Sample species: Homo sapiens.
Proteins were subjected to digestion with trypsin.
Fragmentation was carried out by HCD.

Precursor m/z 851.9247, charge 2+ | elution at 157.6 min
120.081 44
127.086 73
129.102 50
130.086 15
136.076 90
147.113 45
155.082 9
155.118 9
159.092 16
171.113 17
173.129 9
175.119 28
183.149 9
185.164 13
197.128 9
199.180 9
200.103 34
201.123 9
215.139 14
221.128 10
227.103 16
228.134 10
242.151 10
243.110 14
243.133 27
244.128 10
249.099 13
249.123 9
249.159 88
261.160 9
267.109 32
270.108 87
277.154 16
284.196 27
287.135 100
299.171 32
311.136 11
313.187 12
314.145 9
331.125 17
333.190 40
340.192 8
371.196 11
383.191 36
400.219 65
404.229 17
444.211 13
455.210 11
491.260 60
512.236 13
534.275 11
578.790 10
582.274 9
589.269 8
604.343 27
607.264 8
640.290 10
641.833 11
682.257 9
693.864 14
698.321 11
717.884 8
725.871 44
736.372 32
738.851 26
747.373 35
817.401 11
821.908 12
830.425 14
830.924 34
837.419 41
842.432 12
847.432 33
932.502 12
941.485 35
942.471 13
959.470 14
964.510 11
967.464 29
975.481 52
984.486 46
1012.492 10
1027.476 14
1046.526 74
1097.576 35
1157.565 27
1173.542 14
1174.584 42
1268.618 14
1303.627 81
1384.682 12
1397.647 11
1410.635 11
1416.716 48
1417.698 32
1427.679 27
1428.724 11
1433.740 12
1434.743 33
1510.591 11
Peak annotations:
129.10 → y1-H2O
130.09 → y1-NH3
147.11 → y1
159.09 → Imm-W
270.11 → b2-NH3
287.14 → b2
314.15 → int. AQN
333.19 → y2
383.19 → b3-NH3
400.22 → b3
404.23 → y3
444.21 → int. NELS
491.26 → y4
512.24 → b4-NH3
578.79 → y10-H2O²⁺
604.34 → y5
640.29 → b5-NH3
847.43 → y7
975.48 → y8
1046.53 → y9
1157.57 → y10-NH3
1174.58 → y10
1303.63 → y11
1416.72 → y12
Best match: [Carbamyl]-DKLEQAQNELSAWK - 99%
Modifications: carbamylation on the N-terminus
Formula: C73H115N21O26
Precursor error: +1.5 ppm
Protein's organism: Homo sapiens
Residues the ladder does not order: D1-K2, N8-E9